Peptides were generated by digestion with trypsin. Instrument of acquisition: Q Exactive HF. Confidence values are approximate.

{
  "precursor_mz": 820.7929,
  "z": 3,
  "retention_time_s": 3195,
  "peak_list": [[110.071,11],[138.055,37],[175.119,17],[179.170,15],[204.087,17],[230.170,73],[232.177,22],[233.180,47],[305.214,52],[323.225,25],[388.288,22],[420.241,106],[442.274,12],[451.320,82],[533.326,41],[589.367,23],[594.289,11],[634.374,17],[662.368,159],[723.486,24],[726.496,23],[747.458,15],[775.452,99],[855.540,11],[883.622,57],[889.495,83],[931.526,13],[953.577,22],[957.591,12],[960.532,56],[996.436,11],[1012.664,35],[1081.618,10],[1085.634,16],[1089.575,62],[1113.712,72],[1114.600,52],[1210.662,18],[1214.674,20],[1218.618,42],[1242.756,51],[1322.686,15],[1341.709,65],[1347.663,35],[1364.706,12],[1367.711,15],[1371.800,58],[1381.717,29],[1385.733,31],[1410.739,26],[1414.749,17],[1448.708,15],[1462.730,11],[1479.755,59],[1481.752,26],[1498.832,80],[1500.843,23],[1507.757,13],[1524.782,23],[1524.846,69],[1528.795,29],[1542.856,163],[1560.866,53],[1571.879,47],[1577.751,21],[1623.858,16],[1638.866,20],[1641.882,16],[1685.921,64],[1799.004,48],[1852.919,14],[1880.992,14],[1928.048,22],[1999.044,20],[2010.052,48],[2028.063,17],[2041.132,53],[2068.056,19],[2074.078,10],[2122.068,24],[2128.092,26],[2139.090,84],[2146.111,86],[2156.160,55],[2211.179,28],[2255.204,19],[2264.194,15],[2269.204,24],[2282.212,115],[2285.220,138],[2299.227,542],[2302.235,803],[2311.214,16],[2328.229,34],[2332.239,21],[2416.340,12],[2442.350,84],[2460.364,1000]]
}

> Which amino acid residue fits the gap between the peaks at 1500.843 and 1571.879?
Taking the difference yields 71.036, in agreement with alanine (A), residue mass 71.037.

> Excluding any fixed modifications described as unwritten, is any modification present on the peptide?
Yes, a TMTpro tag on the N-terminus, a TMTpro tag on K12 and a TMTpro tag on K13.

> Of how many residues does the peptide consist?
13 residues.

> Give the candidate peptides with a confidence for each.
[TMTpro]-DLEINAEEETEK[TMTpro]K[TMTpro] - 99%

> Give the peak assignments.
[(305.21, "whole tag"), (420.24, "b1"), (451.32, "y1"), (533.33, "b2"), (634.37, "a3"), (662.37, "b3"), (747.46, "a4"), (775.45, "b4"), (883.62, "y2"), (889.50, "b5"), (960.53, "b6"), (1012.66, "y3"), (1089.58, "b7"), (1113.71, "y4"), (1218.62, "b8"), (1242.76, "y5"), (1347.66, "b9"), (1371.80, "y6"), (1448.71, "b10"), (1500.84, "y7"), (1571.88, "y8"), (1577.75, "b11"), (1685.92, "y9"), (1799.00, "y10"), (1928.05, "y11"), (2010.05, "b12"), (2041.13, "y12"), (2460.36, "precursor")]

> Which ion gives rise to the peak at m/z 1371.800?
The annotation at m/z 1371.800 is y6, which stands for the last 6 residues (EETEKK), charge 1+.